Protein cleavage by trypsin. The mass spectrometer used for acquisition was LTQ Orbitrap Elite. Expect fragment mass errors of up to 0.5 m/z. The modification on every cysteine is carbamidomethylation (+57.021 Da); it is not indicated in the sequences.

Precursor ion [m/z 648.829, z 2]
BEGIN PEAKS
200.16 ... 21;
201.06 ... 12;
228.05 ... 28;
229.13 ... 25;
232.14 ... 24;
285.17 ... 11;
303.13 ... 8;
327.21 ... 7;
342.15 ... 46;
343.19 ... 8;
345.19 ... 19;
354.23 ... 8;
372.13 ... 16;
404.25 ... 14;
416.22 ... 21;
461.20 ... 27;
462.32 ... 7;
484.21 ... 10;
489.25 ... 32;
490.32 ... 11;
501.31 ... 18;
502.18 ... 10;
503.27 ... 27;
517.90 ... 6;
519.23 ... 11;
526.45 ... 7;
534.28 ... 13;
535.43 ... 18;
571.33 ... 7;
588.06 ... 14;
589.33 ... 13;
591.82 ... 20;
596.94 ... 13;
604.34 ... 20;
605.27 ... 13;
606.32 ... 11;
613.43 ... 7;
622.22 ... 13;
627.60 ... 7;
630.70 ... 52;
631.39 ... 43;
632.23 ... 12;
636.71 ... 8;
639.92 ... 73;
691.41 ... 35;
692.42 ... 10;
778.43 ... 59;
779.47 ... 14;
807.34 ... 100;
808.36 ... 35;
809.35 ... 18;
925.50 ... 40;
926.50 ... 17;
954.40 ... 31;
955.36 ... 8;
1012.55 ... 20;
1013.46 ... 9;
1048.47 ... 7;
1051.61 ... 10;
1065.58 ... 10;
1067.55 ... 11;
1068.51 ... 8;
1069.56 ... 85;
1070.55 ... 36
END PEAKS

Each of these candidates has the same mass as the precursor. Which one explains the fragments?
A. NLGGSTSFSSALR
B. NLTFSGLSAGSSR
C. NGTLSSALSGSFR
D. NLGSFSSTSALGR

Option D. Matched b and y ion counts: 8 for A, 4 for B, 2 for C and 19 for D.

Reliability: 99%
Annotation:
232.14	y2
345.19	y3
416.22	y4
503.27	y5
604.34	y6
691.41	y7
778.43	y8
925.50	y9
1012.55	y10
1069.56	y11
535.43	y11++
591.82	y12++
228.05	b2
285.17	b3
372.13	b4
519.23	b5
1065.58	b11
327.21	y3-H2O
526.45	y11-H2O++
354.23	b4-H2O
501.31	b5-H2O
589.33	b6-NH3
1048.47	b11-NH3
200.16	a2
639.92	parent-H2O++
692.42	y7 M+1
779.47	y8 M+1
926.50	y9 M+1
1013.46	y10 M+1
1070.55	y11 M+1